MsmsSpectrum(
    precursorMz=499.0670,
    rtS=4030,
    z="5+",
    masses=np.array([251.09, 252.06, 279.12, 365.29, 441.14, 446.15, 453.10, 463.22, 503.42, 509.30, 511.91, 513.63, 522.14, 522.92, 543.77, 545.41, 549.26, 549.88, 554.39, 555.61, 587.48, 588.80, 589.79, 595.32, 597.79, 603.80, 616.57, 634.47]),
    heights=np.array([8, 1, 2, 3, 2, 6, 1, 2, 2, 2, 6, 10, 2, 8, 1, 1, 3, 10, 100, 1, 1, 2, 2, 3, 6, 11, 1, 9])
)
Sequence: DYYQRSLTEHRTPDILSRLK [0.90]
Error: +0.3 ppm
Intensity explained: 66%
Bond coverage: 4 of 19
Protein match: Heat shock protein sti1 homolog (sti1, Q9USI5)
Position in protein: 360-379
Species: Schizosaccharomyces pombe
Precursor neutral mass: 2490.299 Da
Fragment matches:
365.29 → y6^2+
446.15 → y11^3+
522.92 → y13^3+
549.88 → b13^3+
554.39 → y14-H2O^3+
251.09 → a2

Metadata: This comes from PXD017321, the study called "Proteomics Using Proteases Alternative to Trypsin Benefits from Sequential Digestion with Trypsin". Sample organism: Schizosaccharomyces pombe OY26. Sample conditions: strain: oy26; material: whole cell lysate; extract: in-gel digest with AspN. Proteins were cut into peptides with Asp-N. Instrument: LTQ Orbitrap Elite; fragmentation: CID. Low-resolution MS/MS; allow 0.5 m/z on fragment masses.